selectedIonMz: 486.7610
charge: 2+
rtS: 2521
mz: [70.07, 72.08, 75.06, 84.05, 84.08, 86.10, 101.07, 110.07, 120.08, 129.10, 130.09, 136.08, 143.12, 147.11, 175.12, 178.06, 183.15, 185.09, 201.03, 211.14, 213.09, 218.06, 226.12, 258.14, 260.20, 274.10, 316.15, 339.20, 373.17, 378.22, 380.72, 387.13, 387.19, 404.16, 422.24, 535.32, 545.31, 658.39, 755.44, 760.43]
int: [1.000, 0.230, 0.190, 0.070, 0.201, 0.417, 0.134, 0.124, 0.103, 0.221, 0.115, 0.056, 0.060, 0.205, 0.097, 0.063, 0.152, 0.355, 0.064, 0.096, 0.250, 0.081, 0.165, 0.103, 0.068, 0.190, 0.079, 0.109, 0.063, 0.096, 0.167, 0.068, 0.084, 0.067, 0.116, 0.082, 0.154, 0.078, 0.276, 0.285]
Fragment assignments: 147.11 y1 +K, 422.24 y3 +FQ, 535.32 y4 +I, 760.43 y6 +PQ, 380.72 y6²⁺, 213.09 b2 +PD, 129.10 y1-H2O, 130.09 y1-NH3, 258.14 y2-NH3, 185.09 a2, 226.12 int(PQ), 339.20 int(PQI), 70.07 immonium P, 84.05 immonium Q-NH3, 84.08 immonium K-NH3, 86.10 immonium L/I, 101.07 immonium Q, 120.08 immonium F
Proposed sequence: PDPQIFQK, 0.95
PTMs: none
Calculated mass: 971.5076 Da
Mass error: -0.2 ppm
Explained intensity: 63%
Protein: Rhythmically expressed gene 2 protein (Reg-2, Q94915)
Protein's organism: Drosophila melanogaster
Observed mass: 971.507 Da
Order taken from the database: P1-D2, P3-Q4, F6-Q7

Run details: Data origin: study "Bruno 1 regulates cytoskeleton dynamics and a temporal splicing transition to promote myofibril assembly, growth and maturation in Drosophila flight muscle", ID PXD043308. Species: Drosophila melanogaster. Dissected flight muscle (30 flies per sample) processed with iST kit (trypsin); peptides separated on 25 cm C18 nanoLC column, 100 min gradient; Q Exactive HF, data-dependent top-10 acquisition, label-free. Experimental condition: material: flight muscle. The protein sample was treated with trypsin for digestion. The instrument in this experiment was Q Exactive HF; ions were fragmented by HCD.